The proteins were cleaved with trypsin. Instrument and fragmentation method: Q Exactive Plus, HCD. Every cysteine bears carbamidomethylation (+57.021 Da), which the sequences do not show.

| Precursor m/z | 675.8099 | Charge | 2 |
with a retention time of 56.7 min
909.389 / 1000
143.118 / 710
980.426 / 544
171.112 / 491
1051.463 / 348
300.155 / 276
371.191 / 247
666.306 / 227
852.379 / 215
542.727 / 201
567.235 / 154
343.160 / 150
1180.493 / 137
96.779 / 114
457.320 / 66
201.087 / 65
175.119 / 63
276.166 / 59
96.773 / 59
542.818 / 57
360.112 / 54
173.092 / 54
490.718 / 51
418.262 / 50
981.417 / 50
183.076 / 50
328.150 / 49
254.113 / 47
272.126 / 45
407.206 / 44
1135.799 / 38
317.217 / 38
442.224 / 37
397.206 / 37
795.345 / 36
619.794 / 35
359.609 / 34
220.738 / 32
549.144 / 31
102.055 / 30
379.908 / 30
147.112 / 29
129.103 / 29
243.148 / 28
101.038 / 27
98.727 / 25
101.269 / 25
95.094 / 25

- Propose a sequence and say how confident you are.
    AVEAAGGEVCMTR, probability 99%

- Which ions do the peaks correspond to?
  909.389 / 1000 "y8"
143.118 / 710 "a2"
980.426 / 544 "y9"
171.112 / 491 "b2"
1051.463 / 348 "y10"
300.155 / 276 "b3"
371.191 / 247 "b4"
666.306 / 227 "y5"
852.379 / 215 "unknown"
542.727 / 201 "unknown"
567.235 / 154 "y4"
343.160 / 150 "internal-GGEV"
1180.493 / 137 "y11"
96.779 / 114 "unknown"
457.320 / 66 "unknown"
201.087 / 65 "internal-EA"
175.119 / 63 "y1"
276.166 / 59 "y2"
96.773 / 59 "unknown"
542.818 / 57 "unknown"
360.112 / 54 "unknown"
173.092 / 54 "internal-EA-28"
490.718 / 51 "y9^2"
418.262 / 50 "unknown"
981.417 / 50 "unknown"
183.076 / 50 "internal-EA-18"
328.150 / 49 "unknown"
254.113 / 47 "internal-EAA-18"
272.126 / 45 "internal-EAA"
407.206 / 44 "y3"
1135.799 / 38 "unknown"
317.217 / 38 "unknown"
442.224 / 37 "b5"
397.206 / 37 "unknown"
795.345 / 36 "y6"
619.794 / 35 "unknown"
359.609 / 34 "unknown"
220.738 / 32 "unknown"
549.144 / 31 "unknown"
102.055 / 30 "immonium E"
379.908 / 30 "unknown"
147.112 / 29 "unknown"
129.103 / 29 "unknown"
243.148 / 28 "unknown"
101.038 / 27 "unknown"
98.727 / 25 "unknown"
101.269 / 25 "unknown"
95.094 / 25 "unknown"

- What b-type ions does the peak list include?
  b2, b3, b4 and b5.

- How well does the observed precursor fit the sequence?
  Calculated m/z 675.8107 implies an error of -1.1 ppm.